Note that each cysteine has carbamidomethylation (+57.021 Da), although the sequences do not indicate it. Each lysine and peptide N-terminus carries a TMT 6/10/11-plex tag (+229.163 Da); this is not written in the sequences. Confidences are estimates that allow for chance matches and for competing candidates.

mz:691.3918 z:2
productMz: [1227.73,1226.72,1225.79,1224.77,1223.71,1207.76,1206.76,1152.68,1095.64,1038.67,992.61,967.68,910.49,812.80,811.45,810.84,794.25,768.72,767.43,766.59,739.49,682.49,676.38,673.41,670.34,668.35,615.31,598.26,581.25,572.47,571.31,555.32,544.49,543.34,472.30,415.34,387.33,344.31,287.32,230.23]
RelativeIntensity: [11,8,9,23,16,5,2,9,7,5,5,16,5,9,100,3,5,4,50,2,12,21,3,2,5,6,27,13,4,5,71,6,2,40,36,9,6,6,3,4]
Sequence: GGAGVPVPQSGAR
Conf.: 99%
Mass error: +1.0 ppm; Share of listed intensity explained: 78%; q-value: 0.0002; Source protein: Saposin B-type domain-containing protein (PAPYR_13540, A0ABQ8UH61); Species: Paratrimastix pyriformis; Precursor neutral mass: 1380.769 Da
Annotation:
- 287.32: b1
- 344.31: b2
- 387.33: a3
- 415.34: b3
- 472.30: b4
- 543.34: a5
- 571.31: b5
- 572.47: b5 iso1
- 598.26: y6-NH3
- 615.31: y6
- 668.35: b6
- 682.49: precursor-H2O²⁺
- 739.49: a7
- 767.43: b7
- 811.45: y8
- 910.49: y9
- 967.68: y10
- 992.61: b9
- 1038.67: y11
- 1095.64: y12
- 1207.76: b12

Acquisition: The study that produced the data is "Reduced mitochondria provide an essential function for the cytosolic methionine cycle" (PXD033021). The sample was obtained from Paratrimastix pyriformis. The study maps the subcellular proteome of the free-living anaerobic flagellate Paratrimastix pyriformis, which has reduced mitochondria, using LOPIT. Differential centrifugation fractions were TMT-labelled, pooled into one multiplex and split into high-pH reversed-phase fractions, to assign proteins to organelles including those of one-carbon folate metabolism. Conditions of this sample: material: cells; tmt channels: differential centrifugation subcellular fractions (LOPIT). Proteins were cut into peptides with trypsin. These are CID spectra acquired on Orbitrap Fusion. MS2 resolution: low (0.5 m/z tolerance).